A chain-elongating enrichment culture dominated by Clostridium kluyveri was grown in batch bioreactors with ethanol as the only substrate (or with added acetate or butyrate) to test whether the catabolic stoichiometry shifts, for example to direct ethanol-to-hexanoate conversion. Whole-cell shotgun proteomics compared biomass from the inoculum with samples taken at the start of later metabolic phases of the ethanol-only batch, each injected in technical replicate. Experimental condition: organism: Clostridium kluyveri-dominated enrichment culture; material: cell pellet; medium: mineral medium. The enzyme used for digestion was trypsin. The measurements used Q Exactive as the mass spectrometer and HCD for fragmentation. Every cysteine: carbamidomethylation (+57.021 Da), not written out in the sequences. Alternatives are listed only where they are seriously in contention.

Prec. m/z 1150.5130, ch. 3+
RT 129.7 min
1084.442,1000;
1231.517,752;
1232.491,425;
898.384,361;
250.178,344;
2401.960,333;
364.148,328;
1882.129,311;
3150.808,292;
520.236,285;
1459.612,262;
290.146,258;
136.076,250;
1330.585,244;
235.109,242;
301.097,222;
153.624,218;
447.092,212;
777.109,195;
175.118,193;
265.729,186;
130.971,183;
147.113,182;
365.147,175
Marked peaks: 136.076: imm. Y, 175.118: y1, 235.109: internal AY, 290.146: y2, 364.148: internal AYE, 520.236: y4, 898.384: y7, 1084.442: y9, 1231.517: y10, 1330.585: y11, 1459.612: y12
Shortlist:
1. AAINQGLQCDIDTGVAYEAEVFGECFATEDR	high
Calculated mass: 3448.5188 Da; Intensity explained: 56%; Cleavages seen: 8 of 30; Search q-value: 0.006; Measured neutral mass: 3448.517 Da